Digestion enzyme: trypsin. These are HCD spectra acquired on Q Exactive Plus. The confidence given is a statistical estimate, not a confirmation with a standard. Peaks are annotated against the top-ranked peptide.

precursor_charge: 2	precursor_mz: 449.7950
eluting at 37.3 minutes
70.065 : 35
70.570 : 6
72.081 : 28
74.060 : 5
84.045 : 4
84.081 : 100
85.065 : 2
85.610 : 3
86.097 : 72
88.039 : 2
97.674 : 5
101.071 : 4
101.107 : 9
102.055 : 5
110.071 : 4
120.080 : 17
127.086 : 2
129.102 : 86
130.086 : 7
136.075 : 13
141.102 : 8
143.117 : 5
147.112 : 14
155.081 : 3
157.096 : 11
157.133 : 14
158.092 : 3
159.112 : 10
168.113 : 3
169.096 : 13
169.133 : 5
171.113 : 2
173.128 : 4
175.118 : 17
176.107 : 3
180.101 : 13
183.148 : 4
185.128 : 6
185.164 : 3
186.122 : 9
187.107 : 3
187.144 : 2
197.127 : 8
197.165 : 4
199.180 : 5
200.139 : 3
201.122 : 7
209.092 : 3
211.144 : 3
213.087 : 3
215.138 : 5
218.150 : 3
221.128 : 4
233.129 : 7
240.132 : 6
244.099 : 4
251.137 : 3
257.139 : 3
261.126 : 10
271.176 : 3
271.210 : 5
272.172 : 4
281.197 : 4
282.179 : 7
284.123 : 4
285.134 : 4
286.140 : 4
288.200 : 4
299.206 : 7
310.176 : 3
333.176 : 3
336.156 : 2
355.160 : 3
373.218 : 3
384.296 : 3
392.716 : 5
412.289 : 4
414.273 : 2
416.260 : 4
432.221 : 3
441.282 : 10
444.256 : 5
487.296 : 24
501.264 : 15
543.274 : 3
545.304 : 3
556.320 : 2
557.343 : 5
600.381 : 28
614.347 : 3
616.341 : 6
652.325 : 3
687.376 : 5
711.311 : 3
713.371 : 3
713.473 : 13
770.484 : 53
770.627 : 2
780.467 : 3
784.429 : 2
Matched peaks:
175.118	y1 +R
288.200	y2 +I
416.260	y3 +Q
487.296	y4 +A
600.381	y5 +I
770.484	y7 +GI
186.122	b2 +KG
299.206	b3 +I
412.289	b4 +I
158.092	y1-NH3
271.176	y2-NH3
168.113	b2-H2O
169.096	b2-NH3
281.197	b3-H2O
282.179	b3-NH3
101.107	a1
271.210	a3
384.296	a4
441.282	precursor-NH3(2+)
84.045	immonium Q-NH3
84.081	immonium K-NH3
86.097	immonium L/I
101.071	immonium Q
Candidate sequences:
1) KGIIAQIR (99%)
PTMs: none
Molecular formula: C40H75N13O10
Theoretical neutral mass: 897.5760 Da
Precursor error: -0.6 ppm
Matched intensity: 42%
Residues whose order the peaks leave open: none